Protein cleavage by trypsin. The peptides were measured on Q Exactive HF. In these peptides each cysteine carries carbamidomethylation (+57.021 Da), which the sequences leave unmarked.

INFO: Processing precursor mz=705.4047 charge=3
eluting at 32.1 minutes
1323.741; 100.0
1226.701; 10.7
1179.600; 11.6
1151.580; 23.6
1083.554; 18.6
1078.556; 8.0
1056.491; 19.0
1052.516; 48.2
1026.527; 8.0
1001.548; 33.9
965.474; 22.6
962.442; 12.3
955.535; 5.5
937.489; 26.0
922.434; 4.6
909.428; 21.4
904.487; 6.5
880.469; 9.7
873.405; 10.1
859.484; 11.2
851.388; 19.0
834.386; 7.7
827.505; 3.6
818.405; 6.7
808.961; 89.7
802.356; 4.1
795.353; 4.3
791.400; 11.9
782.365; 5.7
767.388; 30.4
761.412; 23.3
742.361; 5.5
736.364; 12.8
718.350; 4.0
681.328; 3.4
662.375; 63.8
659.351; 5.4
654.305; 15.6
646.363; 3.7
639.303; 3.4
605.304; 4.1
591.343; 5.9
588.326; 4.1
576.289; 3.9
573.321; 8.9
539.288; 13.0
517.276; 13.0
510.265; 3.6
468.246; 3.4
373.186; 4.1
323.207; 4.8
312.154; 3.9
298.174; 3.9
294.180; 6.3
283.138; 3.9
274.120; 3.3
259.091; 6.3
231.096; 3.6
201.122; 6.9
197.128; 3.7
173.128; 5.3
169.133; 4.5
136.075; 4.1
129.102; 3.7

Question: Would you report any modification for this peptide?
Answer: Modifications to report: none.

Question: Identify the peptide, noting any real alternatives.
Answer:
1) TVPVTPPVPPKPLSVEESLK (99%)

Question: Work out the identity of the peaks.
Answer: y5 605.304, y7 791.400, y8 904.487, y9 1001.548, y11 1226.701, y12 1323.741, y12^2+ 662.375, y15^2+ 808.961, y16^2+ 859.484, b2 201.122, b3 298.174, y1-H2O 129.102, a2 173.128, internal-VP-CO 169.133, internal-VP 197.128, internal-EE-CO 231.096, internal-EE 259.091, internal-PPV 294.180, internal-PPK 323.207, internal-PVTPPV 591.343

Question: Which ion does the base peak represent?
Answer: m/z 1323.741 is y12: the last 12 residues (PPKPLSVEESLK), charge 1+.